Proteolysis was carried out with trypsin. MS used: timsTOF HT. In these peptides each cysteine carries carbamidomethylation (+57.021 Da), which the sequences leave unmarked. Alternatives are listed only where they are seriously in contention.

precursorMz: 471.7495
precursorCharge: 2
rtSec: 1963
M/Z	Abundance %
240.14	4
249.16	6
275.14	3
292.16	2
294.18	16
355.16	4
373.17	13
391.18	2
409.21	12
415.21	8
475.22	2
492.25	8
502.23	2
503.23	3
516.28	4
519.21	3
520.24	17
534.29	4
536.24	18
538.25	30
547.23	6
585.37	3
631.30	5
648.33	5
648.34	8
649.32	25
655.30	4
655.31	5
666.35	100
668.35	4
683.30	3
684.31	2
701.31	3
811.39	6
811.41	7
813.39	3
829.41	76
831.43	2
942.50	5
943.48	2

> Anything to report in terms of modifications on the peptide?
No modification to report.

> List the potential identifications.
LYKEDFK
Estimated probability: 99%

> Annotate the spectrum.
{"249.16": "a2", "294.18": "y2", "355.16": "int(KED-H2O)", "373.17": "int(KED)", "409.21": "y3", "415.21": "y6++", "516.28": "b4-H2O", "520.24": "y4-H2O", "534.29": "b4", "536.24": "int(YKED)", "538.25": "y4", "631.30": "b5-H2O", "648.33": "y5-H2O", "649.32": "b5", "666.35": "y5", "829.41": "y6"}

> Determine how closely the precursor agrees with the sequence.
We calculate m/z 471.7502, so the error is -1.5 ppm.

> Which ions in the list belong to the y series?
y2, y3, y4, y5 and y6.

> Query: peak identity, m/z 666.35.
m/z 666.35 is assigned as y5, that is, the last 5 residues (KEDFK), charge 1+.